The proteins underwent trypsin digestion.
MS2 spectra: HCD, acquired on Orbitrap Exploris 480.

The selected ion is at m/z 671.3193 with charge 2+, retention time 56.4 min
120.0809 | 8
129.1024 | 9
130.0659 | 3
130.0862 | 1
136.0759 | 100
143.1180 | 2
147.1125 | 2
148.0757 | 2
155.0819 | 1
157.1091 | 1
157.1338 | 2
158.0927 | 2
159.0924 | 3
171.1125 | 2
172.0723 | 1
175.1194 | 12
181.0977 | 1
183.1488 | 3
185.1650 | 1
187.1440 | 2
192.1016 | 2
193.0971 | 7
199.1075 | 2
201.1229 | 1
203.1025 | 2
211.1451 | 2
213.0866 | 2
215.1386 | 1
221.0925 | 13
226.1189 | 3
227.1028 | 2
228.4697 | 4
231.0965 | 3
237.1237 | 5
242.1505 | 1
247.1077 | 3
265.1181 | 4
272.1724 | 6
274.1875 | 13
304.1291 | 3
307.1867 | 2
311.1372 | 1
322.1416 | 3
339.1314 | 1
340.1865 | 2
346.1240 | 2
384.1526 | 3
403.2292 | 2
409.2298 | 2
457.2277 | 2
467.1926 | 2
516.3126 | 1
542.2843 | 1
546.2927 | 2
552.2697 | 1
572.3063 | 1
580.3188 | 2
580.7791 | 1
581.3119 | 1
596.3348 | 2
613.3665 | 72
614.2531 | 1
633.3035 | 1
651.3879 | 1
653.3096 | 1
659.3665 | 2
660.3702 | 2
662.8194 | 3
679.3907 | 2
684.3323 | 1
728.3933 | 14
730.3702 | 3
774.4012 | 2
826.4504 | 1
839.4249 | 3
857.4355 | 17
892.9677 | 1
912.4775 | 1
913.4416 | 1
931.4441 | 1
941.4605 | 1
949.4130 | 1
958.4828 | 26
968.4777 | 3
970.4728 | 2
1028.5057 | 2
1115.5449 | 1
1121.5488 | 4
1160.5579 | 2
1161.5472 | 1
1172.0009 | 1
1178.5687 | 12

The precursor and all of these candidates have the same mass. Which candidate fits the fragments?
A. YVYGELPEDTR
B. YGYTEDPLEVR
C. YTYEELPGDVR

Best fit: B
Matched b and y ion counts: 3 for A, 13 for B and 4 for C.

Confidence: high
Assigned peaks:
m/z 136.0759: imm(Y)
m/z 157.1091: y1-H2O
m/z 158.0927: y1-NH3
m/z 175.1194: y1
m/z 183.1488: internal-PL-CO
m/z 193.0971: a2
m/z 203.1025: internal-TE-CO
m/z 211.1451: internal-PL
m/z 213.0866: internal-DP
m/z 221.0925: b2
m/z 231.0965: internal-TE
m/z 237.1237: internal-YT-CO
m/z 247.1077: internal-YT-H2O
m/z 265.1181: internal-YT
m/z 274.1875: y2
m/z 304.1291: internal-GYT-H2O
m/z 307.1867: y5^2
m/z 322.1416: internal-GYT
m/z 340.1865: internal-PLE
m/z 346.1240: internal-TED
m/z 384.1526: b3
m/z 403.2292: y3
m/z 467.1926: b4-H2O
m/z 516.3126: y4
m/z 552.2697: y9-H2O^2
m/z 580.7791: y10-H2O^2
m/z 596.3348: y5-NH3
m/z 613.3665: y5
m/z 728.3933: y6
m/z 839.4249: y7-H2O
m/z 857.4355: y7
m/z 941.4605: y8-NH3
m/z 958.4828: y8
m/z 1121.5488: y9
m/z 1160.5579: y10-H2O
m/z 1161.5472: y10-NH3
m/z 1178.5687: y10